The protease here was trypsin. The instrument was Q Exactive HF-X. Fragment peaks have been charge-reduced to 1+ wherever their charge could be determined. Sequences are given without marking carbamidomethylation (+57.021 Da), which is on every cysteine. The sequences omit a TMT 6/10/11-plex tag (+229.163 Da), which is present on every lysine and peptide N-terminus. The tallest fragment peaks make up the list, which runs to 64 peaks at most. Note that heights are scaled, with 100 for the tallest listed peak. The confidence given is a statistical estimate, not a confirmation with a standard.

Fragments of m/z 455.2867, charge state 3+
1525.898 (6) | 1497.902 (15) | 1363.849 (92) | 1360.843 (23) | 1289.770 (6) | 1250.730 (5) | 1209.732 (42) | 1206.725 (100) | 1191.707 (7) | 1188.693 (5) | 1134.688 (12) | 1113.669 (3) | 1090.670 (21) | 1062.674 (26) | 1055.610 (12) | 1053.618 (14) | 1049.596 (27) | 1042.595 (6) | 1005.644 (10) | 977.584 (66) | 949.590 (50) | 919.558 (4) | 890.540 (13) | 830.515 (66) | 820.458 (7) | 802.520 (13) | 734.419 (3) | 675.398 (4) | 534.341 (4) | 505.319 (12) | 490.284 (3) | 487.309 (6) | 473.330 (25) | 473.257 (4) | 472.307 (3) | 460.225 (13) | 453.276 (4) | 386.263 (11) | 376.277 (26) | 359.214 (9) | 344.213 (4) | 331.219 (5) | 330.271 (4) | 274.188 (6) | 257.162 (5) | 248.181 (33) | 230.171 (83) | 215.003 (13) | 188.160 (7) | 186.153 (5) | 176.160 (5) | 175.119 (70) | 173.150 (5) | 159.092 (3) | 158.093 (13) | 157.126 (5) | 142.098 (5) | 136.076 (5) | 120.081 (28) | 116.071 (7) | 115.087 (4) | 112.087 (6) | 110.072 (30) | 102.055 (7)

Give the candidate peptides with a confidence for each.
ENKFIVR, confident

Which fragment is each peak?
y1	175.119
y2	274.188
y4	534.341
y6	1005.644
b1	359.214
b2	473.257
b3	830.515
b4	977.584
b5	1090.670
y1-NH3	158.093
y2-NH3	257.162
a1	331.219
a3	802.520
a4	949.590
a5	1062.674
p	1363.849
imm. E	102.055
imm. R-NH3	112.087
imm. F	120.081
whole tag	230.171

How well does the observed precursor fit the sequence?
The calculated m/z comes out at 455.2869, for an error of -0.5 ppm.

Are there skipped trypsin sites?
It contains 1, located after K3.